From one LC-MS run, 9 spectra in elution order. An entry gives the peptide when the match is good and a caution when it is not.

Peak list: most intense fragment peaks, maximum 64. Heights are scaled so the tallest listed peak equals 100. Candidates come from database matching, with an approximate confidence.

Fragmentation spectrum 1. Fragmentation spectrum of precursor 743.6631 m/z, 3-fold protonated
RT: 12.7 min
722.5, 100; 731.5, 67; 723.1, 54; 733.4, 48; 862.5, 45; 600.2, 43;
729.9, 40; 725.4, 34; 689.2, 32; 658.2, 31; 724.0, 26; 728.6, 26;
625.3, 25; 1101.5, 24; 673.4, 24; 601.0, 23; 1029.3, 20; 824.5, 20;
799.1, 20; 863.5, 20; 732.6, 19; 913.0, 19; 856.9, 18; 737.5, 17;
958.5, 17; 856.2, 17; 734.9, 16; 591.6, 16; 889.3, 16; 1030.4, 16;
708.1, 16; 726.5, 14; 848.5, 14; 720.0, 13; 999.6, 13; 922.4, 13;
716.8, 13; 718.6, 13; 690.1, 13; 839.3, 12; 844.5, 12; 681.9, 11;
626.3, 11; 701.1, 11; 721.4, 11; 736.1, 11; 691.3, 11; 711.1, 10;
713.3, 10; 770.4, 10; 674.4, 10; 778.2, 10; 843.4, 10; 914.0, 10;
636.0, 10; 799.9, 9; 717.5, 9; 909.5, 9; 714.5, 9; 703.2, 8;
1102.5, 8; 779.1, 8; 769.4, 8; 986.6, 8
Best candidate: AGEFLDM[Oxidation]KEQSC[Carbamidomethyl]KPC[Carbamidomethyl]AEGR (confidence 90%)
Precursor mass error: +0.6 ppm
Intensity explained: 17%
Cleavages seen: 7 of 18
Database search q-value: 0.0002
Source protein: Endosome-lysosome associated apoptosis and autophagy regulator 1 (ELAPOR1, A0A9L0RKQ3)
What each peak is: 689.2 is y6 | 725.4 is y12^2 | 799.1 is y13^2 | 913.0 is y15^2 | 986.6 is y16^2 | 658.2 is y16^3 | 600.2 is b15^3 | 999.6 is b17^2 | 690.1 is y6 M+1

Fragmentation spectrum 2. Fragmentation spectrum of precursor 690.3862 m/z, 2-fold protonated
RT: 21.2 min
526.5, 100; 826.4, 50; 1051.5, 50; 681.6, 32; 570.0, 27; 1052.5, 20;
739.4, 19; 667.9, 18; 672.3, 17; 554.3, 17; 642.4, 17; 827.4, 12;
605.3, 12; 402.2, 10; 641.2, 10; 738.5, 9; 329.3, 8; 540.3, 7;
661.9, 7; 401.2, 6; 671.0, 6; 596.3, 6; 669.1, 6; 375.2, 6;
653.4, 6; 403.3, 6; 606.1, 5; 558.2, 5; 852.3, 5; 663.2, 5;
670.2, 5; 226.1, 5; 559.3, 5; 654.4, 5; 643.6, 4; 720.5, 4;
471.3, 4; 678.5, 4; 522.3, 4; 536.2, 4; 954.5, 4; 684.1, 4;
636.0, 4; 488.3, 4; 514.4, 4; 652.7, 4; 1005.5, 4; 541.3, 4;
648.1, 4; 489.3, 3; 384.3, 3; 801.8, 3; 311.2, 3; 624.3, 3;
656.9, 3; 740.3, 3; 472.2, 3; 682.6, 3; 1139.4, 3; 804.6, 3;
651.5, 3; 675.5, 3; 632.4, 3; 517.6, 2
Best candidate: VAASPQPSPGLSLR (confidence 99%)
Precursor mass error: +0.7 ppm
Intensity explained: 63%
Cleavages seen: 9 of 13
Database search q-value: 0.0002
Source protein: Prostaglandin F2 receptor negative regulator (PTGFRN, A0A3Q2I8G7)
What each peak is: 375.2 is y3 | 488.3 is y4 | 642.4 is y6 | 826.4 is y8 | 954.5 is y9 | 1051.5 is y10 | 526.5 is y10^2 | 570.0 is y11^2 | 605.3 is y12^2 | 641.2 is y13^2 | 329.3 is b4 | 554.3 is b6 | 738.5 is b8 | 1005.5 is b11 | 471.3 is y4-NH3 | 311.2 is b4-H2O | 536.2 is b6-H2O | 681.6 is precursor-H2O^2 | 643.6 is y6 M+1 | 827.4 is y8 M+1 | 1052.5 is y10 M+1

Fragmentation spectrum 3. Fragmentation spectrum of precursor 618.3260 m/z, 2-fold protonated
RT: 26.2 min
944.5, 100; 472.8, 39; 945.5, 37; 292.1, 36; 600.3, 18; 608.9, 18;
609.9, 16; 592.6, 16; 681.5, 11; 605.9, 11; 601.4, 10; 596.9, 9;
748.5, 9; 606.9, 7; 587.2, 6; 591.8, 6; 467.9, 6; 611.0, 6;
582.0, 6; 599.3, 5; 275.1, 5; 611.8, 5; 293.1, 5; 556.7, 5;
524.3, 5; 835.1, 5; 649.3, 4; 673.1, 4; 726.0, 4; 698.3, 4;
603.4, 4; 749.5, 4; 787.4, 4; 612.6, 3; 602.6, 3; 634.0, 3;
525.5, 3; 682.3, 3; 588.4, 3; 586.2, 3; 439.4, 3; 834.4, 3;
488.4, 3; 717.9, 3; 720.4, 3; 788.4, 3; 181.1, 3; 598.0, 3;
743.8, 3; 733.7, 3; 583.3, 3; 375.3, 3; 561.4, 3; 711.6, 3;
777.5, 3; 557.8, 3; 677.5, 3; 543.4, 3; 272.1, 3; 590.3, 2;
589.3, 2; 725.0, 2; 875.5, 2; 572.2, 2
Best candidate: YQPVVDIVM[Oxidation]R (confidence 75%); or something else (confidence 25%)
What each peak is: 649.3 is y5 | 748.5 is y6 | 944.5 is y8 | 472.8 is y8^2 | 292.1 is b2 | 488.4 is b4 | 587.2 is b5 | 275.1 is b2-NH3 | 749.5 is y6 M+1 | 945.5 is y8 M+1

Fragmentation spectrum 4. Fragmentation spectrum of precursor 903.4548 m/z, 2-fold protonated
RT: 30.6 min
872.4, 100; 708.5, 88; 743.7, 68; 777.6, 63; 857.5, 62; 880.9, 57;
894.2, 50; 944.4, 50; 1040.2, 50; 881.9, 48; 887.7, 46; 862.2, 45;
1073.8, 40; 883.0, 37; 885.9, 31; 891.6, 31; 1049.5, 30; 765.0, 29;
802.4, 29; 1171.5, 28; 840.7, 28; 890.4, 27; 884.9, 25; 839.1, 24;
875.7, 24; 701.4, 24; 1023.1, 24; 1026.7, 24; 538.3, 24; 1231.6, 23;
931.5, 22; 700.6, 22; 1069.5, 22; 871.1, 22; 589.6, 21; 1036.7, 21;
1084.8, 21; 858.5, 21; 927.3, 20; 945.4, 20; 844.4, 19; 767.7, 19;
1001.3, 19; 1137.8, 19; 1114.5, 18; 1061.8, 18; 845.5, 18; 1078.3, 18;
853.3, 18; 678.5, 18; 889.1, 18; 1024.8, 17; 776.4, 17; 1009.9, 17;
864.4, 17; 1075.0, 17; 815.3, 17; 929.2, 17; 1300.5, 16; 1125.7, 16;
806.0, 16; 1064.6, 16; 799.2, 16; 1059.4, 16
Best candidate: FSVTAEGGLSPEQVTGAR (confidence 90%)
Precursor mass error: -0.3 ppm
Intensity explained: 19%
Cleavages seen: 5 of 17
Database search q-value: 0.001
Source protein: Calcium-transporting ATPase (ATP2A3, A0A3Q2GWH4)
What each peak is: 857.5 is y8 | 944.4 is y9 | 1114.5 is y11 | 1171.5 is y12 | 1300.5 is y13 | 862.2 is b9 | 844.4 is b9-H2O | 931.5 is b10-H2O | 894.2 is precursor-H2O^2 | 858.5 is y8 M+1 | 945.4 is y9 M+1

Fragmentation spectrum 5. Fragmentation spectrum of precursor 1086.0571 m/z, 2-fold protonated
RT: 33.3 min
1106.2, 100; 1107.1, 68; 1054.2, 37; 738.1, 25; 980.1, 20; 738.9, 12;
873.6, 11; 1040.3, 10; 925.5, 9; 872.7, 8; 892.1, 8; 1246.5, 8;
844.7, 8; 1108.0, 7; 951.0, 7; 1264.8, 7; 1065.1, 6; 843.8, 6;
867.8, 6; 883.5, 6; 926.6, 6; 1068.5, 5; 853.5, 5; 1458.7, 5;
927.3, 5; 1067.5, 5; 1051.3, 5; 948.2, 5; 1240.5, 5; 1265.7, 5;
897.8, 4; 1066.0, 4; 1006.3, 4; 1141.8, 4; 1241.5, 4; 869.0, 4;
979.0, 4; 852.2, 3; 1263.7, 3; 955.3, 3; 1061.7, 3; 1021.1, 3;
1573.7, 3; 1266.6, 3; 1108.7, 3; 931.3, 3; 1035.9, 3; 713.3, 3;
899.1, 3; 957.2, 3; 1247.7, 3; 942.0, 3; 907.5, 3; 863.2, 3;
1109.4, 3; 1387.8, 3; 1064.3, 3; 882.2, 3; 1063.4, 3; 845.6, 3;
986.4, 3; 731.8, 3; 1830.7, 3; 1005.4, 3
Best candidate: IVKGEADAM[Oxidation]SLDGGFIYIAGK (confidence 90%)
Precursor mass error: +0.8 ppm
Intensity explained: 16%
Cleavages seen: 8 of 20
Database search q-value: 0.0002
Source protein: Serotransferrin (TF, P27425)
What each peak is: 925.5 is y9 | 1040.3 is y10 | 1240.5 is y12 | 1387.8 is y13 | 1458.7 is y14 | 1573.7 is y15 | 1830.7 is y18 | 980.1 is y19^2 | 713.3 is b7 | 931.3 is b9 | 1246.5 is b12 | 926.6 is y9 M+1 | 1241.5 is y12 M+1 | 1247.7 is b12 M+1

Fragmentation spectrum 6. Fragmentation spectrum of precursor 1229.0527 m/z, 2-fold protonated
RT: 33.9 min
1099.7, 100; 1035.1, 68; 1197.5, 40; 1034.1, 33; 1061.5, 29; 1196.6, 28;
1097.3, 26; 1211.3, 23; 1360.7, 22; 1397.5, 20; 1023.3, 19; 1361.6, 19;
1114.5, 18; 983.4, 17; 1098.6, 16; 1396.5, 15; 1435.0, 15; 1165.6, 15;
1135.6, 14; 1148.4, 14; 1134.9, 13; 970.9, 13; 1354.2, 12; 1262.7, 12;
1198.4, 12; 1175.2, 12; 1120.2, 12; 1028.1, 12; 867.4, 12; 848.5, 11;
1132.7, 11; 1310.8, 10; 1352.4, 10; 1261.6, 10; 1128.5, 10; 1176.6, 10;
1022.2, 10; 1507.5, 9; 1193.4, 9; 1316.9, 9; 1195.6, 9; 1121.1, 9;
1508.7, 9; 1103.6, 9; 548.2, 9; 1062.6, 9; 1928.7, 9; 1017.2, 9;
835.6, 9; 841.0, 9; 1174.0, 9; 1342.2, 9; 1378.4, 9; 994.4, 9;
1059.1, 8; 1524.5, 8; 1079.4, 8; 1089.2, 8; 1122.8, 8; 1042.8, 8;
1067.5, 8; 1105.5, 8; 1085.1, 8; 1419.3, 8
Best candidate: STGKPTLYNVSLVM[Oxidation]SDM[Oxidation]ASTC[Carbamidomethyl]Y (confidence 90%)
Precursor mass error: -0.0 ppm
Intensity explained: 14%
Cleavages seen: 4 of 21
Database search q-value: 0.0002
Source protein: Ig mu chain C region (IGHM, A0A9L0S925)
What each peak is: 1097.3 is y9 | 1396.5 is y12 | 848.5 is b8 | 1061.5 is b10 | 1261.6 is b12 | 1360.7 is b13 | 1062.6 is b10 M+1 | 1361.6 is b13 M+1

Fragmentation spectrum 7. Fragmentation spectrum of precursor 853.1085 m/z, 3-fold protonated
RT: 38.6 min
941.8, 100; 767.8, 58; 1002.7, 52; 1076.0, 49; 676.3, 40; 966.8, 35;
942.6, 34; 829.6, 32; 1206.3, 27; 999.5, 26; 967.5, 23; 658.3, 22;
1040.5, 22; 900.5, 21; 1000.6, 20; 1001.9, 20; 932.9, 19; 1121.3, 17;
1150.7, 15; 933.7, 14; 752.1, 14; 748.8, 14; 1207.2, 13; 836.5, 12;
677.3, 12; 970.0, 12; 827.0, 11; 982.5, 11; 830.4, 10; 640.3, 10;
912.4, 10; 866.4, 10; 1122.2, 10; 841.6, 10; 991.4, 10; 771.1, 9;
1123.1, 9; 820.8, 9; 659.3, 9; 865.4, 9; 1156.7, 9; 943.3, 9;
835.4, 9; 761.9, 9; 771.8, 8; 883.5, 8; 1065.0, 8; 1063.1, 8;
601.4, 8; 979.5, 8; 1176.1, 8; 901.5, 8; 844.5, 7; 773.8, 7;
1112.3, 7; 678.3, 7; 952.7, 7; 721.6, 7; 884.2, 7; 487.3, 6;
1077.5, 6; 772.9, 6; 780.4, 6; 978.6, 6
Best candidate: GTSTETVPNANVSGGSVVADLNGLAVK (confidence 90%)
Precursor mass error: +0.2 ppm
Intensity explained: 36%
Cleavages seen: 8 of 26
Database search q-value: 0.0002
What each peak is: 487.3 is y5 | 601.4 is y6 | 900.5 is y9 | 999.5 is y10 | 941.8 is y20^2 | 991.4 is y21^2 | 676.3 is b7 | 1121.3 is b24^2 | 1206.3 is b26^2 | 883.5 is y9-NH3 | 771.1 is b17-H2O^2 | 658.3 is b14^2 or b7-H2O | 829.6 is y8 or b18^2 | 1156.7 is y24^2 or b25^2 | 677.3 is b7 M+1 | 901.5 is y9 M+1 | 1000.6 is y10 M+1

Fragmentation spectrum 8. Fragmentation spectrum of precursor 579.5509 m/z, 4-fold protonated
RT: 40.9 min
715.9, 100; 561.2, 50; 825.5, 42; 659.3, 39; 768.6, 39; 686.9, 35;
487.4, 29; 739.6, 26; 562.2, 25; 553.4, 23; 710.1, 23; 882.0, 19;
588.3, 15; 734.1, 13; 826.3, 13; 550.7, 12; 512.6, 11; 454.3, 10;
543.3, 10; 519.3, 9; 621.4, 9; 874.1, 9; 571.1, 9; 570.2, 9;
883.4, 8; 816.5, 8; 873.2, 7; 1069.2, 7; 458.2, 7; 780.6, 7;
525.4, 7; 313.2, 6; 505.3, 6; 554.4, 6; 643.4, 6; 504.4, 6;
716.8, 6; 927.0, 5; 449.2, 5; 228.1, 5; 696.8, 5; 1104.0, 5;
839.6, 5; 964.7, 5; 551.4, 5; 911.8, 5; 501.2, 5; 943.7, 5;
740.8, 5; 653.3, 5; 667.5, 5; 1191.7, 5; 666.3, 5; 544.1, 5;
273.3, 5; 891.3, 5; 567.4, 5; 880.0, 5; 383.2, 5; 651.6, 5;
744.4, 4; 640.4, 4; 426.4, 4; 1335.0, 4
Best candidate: VAGLLVLNYSDDYHHWLATK (confidence 99%)
Precursor mass error: -0.1 ppm
Intensity explained: 54%
Cleavages seen: 10 of 19
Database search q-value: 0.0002
Source protein: Carbamoyl-phosphate synthase [ammonia], mitochondrial (CPS1, A0A5F5PLR6)
What each peak is: 643.4 is y10^2 | 686.9 is y11^2 | 768.6 is y12^2 | 512.6 is y12^3 | 825.5 is y13^2 | 550.7 is y13^3 | 882.0 is y14^2 | 588.3 is y14^3 | 621.4 is y15^3 | 659.3 is y16^3 | 715.9 is y18^3 | 739.6 is y19^3 | 228.1 is b3 | 454.3 is b5 | 553.4 is b6 | 780.6 is b8 | 943.7 is b9 | 816.5 is y13-H2O^2 | 426.4 is a5 | 525.4 is a6 | 554.4 is b6 M+1

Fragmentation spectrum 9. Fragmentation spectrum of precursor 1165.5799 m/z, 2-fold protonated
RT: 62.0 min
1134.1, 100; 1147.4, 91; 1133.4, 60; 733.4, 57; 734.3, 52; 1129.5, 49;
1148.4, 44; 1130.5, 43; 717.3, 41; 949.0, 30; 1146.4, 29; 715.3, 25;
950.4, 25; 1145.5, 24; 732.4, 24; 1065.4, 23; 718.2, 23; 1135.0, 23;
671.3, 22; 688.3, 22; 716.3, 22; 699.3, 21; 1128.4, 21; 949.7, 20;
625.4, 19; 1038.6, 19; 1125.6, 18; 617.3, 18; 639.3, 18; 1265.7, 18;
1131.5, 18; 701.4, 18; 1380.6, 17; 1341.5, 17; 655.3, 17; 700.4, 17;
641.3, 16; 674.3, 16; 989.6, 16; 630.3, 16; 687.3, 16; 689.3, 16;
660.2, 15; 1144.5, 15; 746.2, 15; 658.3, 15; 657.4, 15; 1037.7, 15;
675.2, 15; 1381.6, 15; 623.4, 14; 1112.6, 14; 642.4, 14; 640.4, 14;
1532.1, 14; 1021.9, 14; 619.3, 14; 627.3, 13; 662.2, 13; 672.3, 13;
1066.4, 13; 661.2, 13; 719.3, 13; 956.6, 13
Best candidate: KELSDDFDDYIM[Oxidation]VIEQIIK (confidence 90%)
Precursor mass error: +2.3 ppm
Intensity explained: 15%
Cleavages seen: 5 of 18
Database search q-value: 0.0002
Source protein: Complement C3 (C3, A0A9L0RG95)
What each peak is: 630.3 is y5 | 989.6 is y8 | 1265.7 is y10 | 1380.6 is y11 | 688.3 is b6 | 950.4 is b8 | 1065.4 is b9 | 1341.5 is b11 | 660.2 is a6 | 671.3 is b6-NH3 or b11^2 | 1066.4 is b9 M+1 | 1381.6 is y11 M+1

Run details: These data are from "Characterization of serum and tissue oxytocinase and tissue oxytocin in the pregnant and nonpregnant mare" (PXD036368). Species of origin: Equus caballus. Cleaved with trypsin. Spectra from Orbitrap Fusion. Fragment tolerance: 0.5 m/z.